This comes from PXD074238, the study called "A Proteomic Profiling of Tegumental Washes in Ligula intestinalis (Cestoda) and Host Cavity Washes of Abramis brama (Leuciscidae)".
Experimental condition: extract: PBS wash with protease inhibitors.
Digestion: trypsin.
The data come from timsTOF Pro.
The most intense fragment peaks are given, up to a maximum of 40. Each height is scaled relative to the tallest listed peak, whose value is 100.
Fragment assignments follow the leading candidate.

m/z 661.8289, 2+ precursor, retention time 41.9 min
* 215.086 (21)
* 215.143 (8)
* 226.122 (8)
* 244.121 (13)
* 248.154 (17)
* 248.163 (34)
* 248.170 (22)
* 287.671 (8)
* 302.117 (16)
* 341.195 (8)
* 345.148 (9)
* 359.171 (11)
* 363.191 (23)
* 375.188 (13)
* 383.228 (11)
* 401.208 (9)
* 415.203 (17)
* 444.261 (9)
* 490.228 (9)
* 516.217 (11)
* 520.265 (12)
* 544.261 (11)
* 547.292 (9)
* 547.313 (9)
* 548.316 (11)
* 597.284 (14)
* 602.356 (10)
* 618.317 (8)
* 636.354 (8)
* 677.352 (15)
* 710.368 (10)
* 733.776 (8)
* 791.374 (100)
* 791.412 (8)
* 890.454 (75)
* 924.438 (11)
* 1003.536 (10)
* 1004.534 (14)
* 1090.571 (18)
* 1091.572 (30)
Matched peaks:
  215.086 b2-H2O
  248.163 y2
  302.117 b3-H2O
  363.191 y3
  401.208 internal-AIDT
  415.203 b4-H2O
  547.313 y5
  890.454 y8
  1003.536 y9
  1090.571 y10
Best match: MTSLVDEAIDTK (confidence 0.99)
Formula: C55H95N13O22S
Calculated mass: 1321.6435 Da
Bond coverage: 6 of 11
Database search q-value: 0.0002
Measured neutral mass: 1321.643 Da
Stretches of unproven order: M1-T2, V5-E7, A8-I9, T11-K12